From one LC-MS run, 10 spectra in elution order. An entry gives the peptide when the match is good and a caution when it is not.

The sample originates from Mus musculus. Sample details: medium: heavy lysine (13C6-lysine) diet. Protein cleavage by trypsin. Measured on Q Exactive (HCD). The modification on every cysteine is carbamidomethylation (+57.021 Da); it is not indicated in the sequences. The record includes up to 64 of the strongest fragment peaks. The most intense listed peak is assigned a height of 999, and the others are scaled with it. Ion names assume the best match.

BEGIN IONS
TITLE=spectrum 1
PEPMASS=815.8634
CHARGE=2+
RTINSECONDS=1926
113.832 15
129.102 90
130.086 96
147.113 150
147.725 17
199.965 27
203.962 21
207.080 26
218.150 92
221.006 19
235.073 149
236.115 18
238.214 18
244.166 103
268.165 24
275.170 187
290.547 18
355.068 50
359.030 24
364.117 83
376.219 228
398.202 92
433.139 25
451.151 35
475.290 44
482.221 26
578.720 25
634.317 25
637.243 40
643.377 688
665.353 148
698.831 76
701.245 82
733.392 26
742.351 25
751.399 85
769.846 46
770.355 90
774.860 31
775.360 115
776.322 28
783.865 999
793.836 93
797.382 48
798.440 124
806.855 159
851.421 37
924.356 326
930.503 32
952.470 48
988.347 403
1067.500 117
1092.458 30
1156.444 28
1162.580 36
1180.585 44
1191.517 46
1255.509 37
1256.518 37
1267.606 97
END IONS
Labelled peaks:
129.102,y1-H2O
130.086,y1-NH3
147.113,y1
207.080,a2
218.150,y2
235.073,b2
268.165,internal PAV
275.170,y3
364.117,b3
376.219,y4
433.139,b4-H2O
451.151,b4
475.290,y5
634.317,y13²⁺
643.377,y7
698.831,y14²⁺
742.351,y15²⁺
783.865,p-CH4SO²⁺
806.855,p-H2O²⁺
851.421,y9
924.356,b9-CH4SO
952.470,y10
988.347,b9
1067.500,y11
1156.444,b11
1162.580,y12-H2O
1180.585,y12
1191.517,b12-CH4SO
1255.509,b12
1256.518,b12 isotope
1267.606,y13
Assignment: M(+15.99)SESLDTADPAVTGAK + a sodium ion in place of a proton (+21.982 Da) (site open) (90%)
Organism: Mus musculus

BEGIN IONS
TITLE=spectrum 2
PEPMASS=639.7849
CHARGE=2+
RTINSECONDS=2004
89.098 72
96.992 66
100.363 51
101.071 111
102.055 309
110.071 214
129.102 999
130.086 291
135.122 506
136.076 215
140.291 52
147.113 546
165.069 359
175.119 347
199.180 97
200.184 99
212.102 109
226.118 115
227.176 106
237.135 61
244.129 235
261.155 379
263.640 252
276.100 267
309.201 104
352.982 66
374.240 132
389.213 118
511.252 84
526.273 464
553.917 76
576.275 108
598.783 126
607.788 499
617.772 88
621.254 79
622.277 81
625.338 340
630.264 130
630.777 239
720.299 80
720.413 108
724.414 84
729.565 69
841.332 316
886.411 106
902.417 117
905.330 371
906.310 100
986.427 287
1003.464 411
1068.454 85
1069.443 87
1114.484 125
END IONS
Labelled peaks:
101.071,imm. Q
102.055,imm. E
129.102,y1-H2O
130.086,y1-NH3
136.076,imm. Y
147.113,y1
212.102,b2-CH4SO
244.129,y2-NH3
261.155,y2
276.100,b2
374.240,y3
511.252,y4
607.788,p-CH4SO²⁺
630.777,p-H2O²⁺
841.332,b7-CH4SO
902.417,y7
905.330,b7
986.427,y8-NH3
1003.464,y8
1068.454,b9-CH4SO
1114.484,y9-NH3
Assignment: M(+15.99)QTYEVDLNK plus a sodium ion in place of a proton (+21.982 Da), site not determined (90%)
Organism: Mus musculus

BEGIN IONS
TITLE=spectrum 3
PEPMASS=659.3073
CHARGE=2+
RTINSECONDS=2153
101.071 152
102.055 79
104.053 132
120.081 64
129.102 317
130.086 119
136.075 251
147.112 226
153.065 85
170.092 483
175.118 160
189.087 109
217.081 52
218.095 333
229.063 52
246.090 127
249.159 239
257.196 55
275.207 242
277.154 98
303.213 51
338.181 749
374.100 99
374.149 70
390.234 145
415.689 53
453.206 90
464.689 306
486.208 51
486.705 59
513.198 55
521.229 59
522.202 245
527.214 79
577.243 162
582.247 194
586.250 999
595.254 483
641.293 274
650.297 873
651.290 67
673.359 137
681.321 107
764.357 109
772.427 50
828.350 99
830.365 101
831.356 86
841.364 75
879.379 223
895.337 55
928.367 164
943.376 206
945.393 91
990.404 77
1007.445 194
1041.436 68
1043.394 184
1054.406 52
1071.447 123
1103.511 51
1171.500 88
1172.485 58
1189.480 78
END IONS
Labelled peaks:
102.055,imm. E
129.102,y1-H2O
130.086,y1-NH3
136.075,imm. Y
147.112,y1
249.159,a2
257.196,y2-H2O
275.207,y2
277.154,b2
390.234,y3
521.229,y10²⁺
577.243,b11-H2O²⁺
586.250,b11²⁺
650.297,p-H2O²⁺
1171.500,b11
Assignment: YLAEVAAGDDKK plus a potassium ion in place of a proton (+37.956 Da), site not determined (25%); alternatively something else (75%)

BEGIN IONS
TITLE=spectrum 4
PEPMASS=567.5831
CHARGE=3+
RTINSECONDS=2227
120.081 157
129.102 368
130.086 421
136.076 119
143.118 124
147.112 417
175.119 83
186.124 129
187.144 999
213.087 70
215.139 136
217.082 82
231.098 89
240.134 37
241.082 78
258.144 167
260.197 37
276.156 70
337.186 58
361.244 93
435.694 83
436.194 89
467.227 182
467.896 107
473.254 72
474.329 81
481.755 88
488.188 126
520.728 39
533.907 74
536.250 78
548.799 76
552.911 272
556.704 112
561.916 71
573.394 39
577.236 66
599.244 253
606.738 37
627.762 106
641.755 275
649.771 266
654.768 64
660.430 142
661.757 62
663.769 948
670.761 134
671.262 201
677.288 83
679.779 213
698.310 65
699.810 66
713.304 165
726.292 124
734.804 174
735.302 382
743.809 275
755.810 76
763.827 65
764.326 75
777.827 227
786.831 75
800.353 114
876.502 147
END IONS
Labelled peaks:
129.102,y1-H2O
130.086,y1-NH3
147.112,y1
187.144,a2
215.139,b2
258.144,y2-H2O
276.156,y2
488.188,internal NVCN
533.907,y13³⁺
561.916,p-NH3³⁺
671.262,y5
679.779,y11²⁺
734.804,y12-H2O²⁺
735.302,y12-NH3²⁺
743.809,y12²⁺
800.353,y13²⁺
Assignment: TIQLNVCNSEEVEK with a calcium ion in place of two protons (+37.947 Da); the site is not settled (40%); alternatively something else (60%)

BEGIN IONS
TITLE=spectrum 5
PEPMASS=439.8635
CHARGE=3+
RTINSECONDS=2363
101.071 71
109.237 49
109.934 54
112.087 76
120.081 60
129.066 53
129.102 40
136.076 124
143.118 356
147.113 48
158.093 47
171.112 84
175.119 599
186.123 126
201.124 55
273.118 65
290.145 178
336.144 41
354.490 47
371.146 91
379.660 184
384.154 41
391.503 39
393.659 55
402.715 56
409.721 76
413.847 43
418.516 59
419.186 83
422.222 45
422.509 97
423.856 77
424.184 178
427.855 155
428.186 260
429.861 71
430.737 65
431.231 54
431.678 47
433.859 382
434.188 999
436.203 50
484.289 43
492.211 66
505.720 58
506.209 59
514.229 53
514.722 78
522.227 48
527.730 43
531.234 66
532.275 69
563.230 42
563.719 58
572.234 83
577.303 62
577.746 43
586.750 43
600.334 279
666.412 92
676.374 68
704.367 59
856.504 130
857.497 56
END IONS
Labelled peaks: none made
Assignment: no peptide assigned

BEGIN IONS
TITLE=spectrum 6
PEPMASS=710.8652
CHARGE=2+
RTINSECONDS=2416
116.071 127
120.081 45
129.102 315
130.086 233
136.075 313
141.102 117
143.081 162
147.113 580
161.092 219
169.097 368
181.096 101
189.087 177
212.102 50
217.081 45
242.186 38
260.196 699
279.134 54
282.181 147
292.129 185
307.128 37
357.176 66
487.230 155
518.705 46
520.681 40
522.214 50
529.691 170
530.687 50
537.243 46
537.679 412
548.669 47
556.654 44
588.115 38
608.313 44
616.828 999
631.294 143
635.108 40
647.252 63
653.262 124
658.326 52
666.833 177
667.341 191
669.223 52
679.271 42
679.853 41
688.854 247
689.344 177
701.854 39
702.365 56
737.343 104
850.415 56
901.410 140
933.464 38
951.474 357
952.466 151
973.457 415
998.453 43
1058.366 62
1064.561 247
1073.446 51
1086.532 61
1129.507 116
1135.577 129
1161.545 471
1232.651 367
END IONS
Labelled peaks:
129.102,y1-H2O
130.086,y1-NH3
141.102,internal PA-CO
147.113,y1
161.092,a2
169.097,internal PA
189.087,b2
212.102,internal NP
242.186,y2-H2O
260.196,y2
282.181,internal PAI
357.176,b4
616.828,y11²⁺
667.341,y12²⁺
701.854,p-H2O²⁺
702.365,p-NH3²⁺
737.343,y6
850.415,y7
933.464,y8-H2O
951.474,y8
1064.561,y9
1161.545,b11
1232.651,y11
Assignment: STPAITLENPDIK and a sodium ion in place of a proton (+21.982 Da), position not fixed by the fragments (90%)
Organism: Mus musculus

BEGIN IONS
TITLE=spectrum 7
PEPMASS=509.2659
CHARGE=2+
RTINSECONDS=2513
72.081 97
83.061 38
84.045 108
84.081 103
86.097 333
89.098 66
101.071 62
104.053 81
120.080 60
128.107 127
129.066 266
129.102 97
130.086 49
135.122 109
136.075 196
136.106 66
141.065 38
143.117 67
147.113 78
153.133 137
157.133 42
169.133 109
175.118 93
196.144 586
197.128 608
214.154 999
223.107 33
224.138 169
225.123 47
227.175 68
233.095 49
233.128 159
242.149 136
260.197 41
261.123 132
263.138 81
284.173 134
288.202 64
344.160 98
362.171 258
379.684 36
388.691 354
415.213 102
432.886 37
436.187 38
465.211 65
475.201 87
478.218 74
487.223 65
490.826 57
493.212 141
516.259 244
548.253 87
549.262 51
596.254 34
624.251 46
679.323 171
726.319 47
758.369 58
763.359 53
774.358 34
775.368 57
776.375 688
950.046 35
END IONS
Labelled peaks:
84.045,imm. Q-NH3
86.097,imm. L/I
101.071,a1
104.053,imm. M
135.122,y1-H2O
136.075,imm. Y
136.106,y1-NH3
153.133,y1
214.154,a2
224.138,b2-H2O
225.123,b2-NH3
233.095,internal TM
233.128,internal PY-CO
242.149,b2
261.123,internal PY
284.173,y2
344.160,internal PYT-H2O
362.171,internal PYT
379.684,y6-H2O²⁺
388.691,y6²⁺
415.213,y3
493.212,internal PYTM
516.259,y4
624.251,internal PYTMM
679.323,y5
758.369,y6-H2O
776.375,y6
Assignment: QIPYTMMK(+6.02) (99%)
Modified residues: a heavy SILAC label on K8; Formula: C39[13C]6H74N10O12S2; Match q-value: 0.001; Organism: Mus musculus

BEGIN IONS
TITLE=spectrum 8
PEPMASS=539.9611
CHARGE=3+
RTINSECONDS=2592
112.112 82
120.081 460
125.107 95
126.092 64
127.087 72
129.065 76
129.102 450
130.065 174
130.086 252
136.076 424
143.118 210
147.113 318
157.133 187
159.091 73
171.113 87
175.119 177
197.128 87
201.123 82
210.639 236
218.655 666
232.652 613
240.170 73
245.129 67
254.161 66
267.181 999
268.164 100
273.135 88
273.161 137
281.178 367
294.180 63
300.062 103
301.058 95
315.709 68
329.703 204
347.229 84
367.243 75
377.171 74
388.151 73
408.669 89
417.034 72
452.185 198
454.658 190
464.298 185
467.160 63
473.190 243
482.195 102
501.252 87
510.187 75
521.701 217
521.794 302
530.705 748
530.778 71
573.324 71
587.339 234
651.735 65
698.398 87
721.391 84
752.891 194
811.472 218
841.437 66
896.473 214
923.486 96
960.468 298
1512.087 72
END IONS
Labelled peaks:
129.102,y1-H2O
130.086,y1-NH3
147.113,y1
175.119,b3-H2O²⁺
232.652,b4²⁺
281.178,b5²⁺
329.703,b6²⁺
347.229,y3
367.243,b3
388.151,internal M(+15.99)PE(+14.02)
464.298,b4
587.339,y5
752.891,y13²⁺
896.473,y8-CH4SO
960.468,y8
Assignment: LPRPPPPEM(+15.99)PE(+14.02)SLK (70%); alternatively LPRPPPPE(+14.02)M(+15.99)PESLK (20%)
Organism: Mus musculus

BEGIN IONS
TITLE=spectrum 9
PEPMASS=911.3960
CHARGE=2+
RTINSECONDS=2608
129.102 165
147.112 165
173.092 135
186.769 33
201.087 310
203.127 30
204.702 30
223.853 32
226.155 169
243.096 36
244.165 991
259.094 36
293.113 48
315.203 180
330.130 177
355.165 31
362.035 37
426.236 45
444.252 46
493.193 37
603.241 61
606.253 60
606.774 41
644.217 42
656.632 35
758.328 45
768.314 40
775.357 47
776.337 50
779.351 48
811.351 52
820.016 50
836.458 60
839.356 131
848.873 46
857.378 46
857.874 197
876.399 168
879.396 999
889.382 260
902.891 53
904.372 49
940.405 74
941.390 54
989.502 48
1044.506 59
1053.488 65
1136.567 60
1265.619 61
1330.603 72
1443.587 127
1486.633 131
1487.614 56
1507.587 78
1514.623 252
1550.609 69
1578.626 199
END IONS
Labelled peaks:
129.102,y1-H2O
147.112,y1
173.092,a2
201.087,b2
226.155,y2-H2O
244.165,y2
259.094,internal EE
293.113,internal EY
315.203,y3
330.130,b3
426.236,y4-H2O
493.193,b4
775.357,y7-CH4SO
779.351,y13-CH4SO²⁺
811.351,y13²⁺
839.356,y7
879.396,p-CH4SO²⁺
902.891,p-NH3²⁺
940.405,y8
1053.488,y9
1443.587,b12-CH4SO
1507.587,b12
1514.623,b13-CH4SO
1578.626,b13
Assignment: AEEYEFLTPM(+15.99)EEAPK plus a sodium ion in place of a proton (+21.982 Da), site not determined (90%)
Organism: Mus musculus

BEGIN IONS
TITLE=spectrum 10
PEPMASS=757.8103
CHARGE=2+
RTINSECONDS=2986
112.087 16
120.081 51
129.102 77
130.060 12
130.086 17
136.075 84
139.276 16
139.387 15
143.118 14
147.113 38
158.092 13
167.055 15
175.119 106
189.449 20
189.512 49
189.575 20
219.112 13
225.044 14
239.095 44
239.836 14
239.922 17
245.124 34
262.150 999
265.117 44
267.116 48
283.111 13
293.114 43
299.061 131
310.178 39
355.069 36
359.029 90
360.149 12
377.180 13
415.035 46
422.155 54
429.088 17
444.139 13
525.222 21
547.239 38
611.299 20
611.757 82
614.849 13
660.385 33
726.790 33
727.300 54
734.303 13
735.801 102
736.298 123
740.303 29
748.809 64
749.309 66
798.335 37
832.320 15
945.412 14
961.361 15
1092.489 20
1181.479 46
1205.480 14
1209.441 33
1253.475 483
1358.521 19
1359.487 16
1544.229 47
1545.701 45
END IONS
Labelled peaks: none made
Assignment: unassigned